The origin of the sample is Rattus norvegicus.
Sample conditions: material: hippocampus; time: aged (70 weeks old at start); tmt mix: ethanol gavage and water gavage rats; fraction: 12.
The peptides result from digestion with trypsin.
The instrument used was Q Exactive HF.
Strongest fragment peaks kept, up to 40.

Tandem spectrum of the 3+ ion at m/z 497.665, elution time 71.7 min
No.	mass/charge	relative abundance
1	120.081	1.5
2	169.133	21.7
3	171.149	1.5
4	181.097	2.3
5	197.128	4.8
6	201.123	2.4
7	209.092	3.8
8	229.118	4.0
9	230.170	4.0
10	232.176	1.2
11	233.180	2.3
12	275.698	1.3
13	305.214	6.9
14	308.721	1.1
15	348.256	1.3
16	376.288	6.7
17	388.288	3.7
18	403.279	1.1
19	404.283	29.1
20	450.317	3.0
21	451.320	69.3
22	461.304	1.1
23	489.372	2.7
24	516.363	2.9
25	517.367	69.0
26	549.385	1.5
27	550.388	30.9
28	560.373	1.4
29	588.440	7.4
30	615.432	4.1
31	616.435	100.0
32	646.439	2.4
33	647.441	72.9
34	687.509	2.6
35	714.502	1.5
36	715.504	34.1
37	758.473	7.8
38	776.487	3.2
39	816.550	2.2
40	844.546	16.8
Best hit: [TMTpro]-VLVVEPVK[TMTpro]
Match confidence: 0.99
Other contenders: none in contention
PTMs: a TMTpro tag on the N-terminus and a TMTpro tag on K8
Elemental formula: C58[13C]14H125N11[15N]4O17
Calculated monoisotopic mass: 1489.9729 Da
Cleavages seen: 7 of 7
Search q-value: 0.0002
Observed mass: 1489.973 Da
Annotation: 451.320 -> y1, 550.388 -> y2, 275.698 -> y2^2, 647.441 -> y3, 776.487 -> y4, 404.283 -> b1, 517.367 -> b2, 616.435 -> b3, 715.504 -> b4, 844.546 -> b5, 758.473 -> y4-18, 376.288 -> a1, 489.372 -> a2, 588.440 -> a3, 687.509 -> a4, 816.550 -> a5, 169.133 -> internal-PV-28, 197.128 -> internal-PV, 201.123 -> internal-VE-28, 229.118 -> internal-VE, 305.214 -> tag ion